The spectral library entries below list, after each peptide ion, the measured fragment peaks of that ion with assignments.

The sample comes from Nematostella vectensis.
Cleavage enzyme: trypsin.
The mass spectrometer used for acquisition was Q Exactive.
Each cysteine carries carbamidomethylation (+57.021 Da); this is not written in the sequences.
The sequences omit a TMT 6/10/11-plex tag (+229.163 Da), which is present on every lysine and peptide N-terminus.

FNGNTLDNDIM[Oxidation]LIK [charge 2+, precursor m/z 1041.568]
101.071	4	?
102.055	5	?
110.071	24	?
120.081	23	Imm-F
136.075	13	?
138.055	7	?
140.047	33	?
143.081	5	?
158.136	4	?
168.065	9	?
171.076	11	?
173.149	4	?
175.118	11	?
175.156	6	?
188.159	6	?
230.169	92	whole tag
233.128	7	?
248.180	6	?
266.077	6	?
273.211	5	?
284.088	5	?
307.104	8	?
315.258	6	?
325.114	7	?
331.216	4	?
343.254	5	?
349.242	7	a1
369.209	7	?
375.165	5	?
376.274	58	y1
377.237	12	b1
444.186	5	?
489.358	15	y2
491.279	7	b2
588.352	12	?
602.442	12	y3
610.788	5	?
634.348	4	a4
662.344	9	b4
685.479	13	y4-CH4SO
687.421	21	?
763.389	9	b5
786.489	12	?
798.562	13	y5-CH4SO
876.474	7	b6
915.531	25	?
991.499	20	b7
1000.562	7	?
1001.052	19	?
1027.628	13	y7-CH4SO
1105.540	6	b8
1142.650	4	y8-CH4SO
1202.558	5	b9-H2O
1203.534	5	b9-NH3
1220.570	30	b9
1305.646	5	?
1333.654	8	b10
1416.690	7	b11-CH4SO
1529.771	8	b12-CH4SO
1642.842	4	?
1862.001	5	?
1862.980	4	?
2018.124	100	?
2064.106	5	?
Probability: 99%

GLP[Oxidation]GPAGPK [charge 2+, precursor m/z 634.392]
110.071	8	?
115.086	2	?
136.075	6	?
138.054	5	?
140.047	18	?
155.081	3	internal GP
158.092	3	?
158.135	8	?
164.046	2	?
168.065	3	?
169.096	3	internal PA
171.076	5	internal P[Oxidation]G
175.118	8	?
176.159	12	?
188.159	9	?
230.169	86	whole tag
248.180	9	?
259.196	4	a1
266.078	2	?
284.088	3	?
287.190	53	b1
307.104	2	?
311.170	2	?
315.202	3	?
339.165	4	internal P[Oxidation]GPA
343.252	3	?
349.723	8	y5++
358.228	3	?
372.279	63	a2
376.274	14	y1
396.186	5	internal P[Oxidation]GPAG
399.270	2	?
400.274	88	b2
423.286	3	?
434.757	20	y7++
451.322	3	?
473.327	32	y2
513.321	5	b3
526.346	3	?
528.297	4	?
530.348	36	y3
540.343	12	?
541.310	2	?
574.851	4	?
583.857	10	?
601.385	6	y4
602.350	9	?
625.387	5	p-H2O++
639.342	3	?
698.437	23	y5
710.380	11	?
710.438	6	a6
738.433	12	b6
755.460	13	y6
792.768	3	?
795.453	12	b7
850.496	3	?
868.505	100	y7
910.515	3	?
981.589	4	y8
1038.611	11	?
1092.622	5	?
1109.647	44	?
1138.714	10	?
Probability: 90%

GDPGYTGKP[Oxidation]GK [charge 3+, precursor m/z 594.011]
102.055	3	?
110.071	3	?
133.043	3	?
136.075	4	Imm-Y
155.081	3	internal PG
158.135	7	?
175.118	3	?
176.159	13	?
188.159	8	?
230.169	59	whole tag
244.092	2	?
248.180	7	?
259.160	3	?
287.190	6	b1
290.079	3	?
305.201	3	?
330.232	8	?
359.211	4	?
376.274	7	y1
388.219	2	?
401.212	2	?
402.217	100	b2
415.286	2	y2-H2O
433.296	3	y2
456.723	3	?
546.343	45	y3
556.290	4	b4
572.665	2	?
641.379	3	y8++
667.358	8	?
676.341	3	?
691.359	3	a5
719.352	3	b5
766.425	3	?
803.499	2	?
805.474	2	?
811.448	39	?
820.403	2	b6
833.468	10	internal PGYTGK
894.446	4	?
903.601	3	y4
960.622	9	y5
1048.557	3	?
1061.669	8	y6
1076.552	3	?
1203.658	3	?
1206.679	6	a8
1220.678	14	?
1224.729	2	y7
1234.678	15	b8
1360.792	3	y9-H2O
1378.805	70	y9
1393.718	3	?
1422.762	2	?
1447.746	2	?
1463.767	7	?
1465.761	11	?
1493.824	3	y10
1550.852	11	?
1578.869	4	?
1604.869	5	?
1622.889	90	?
1735.990	4	?
1762.009	3	?
Probability: 90%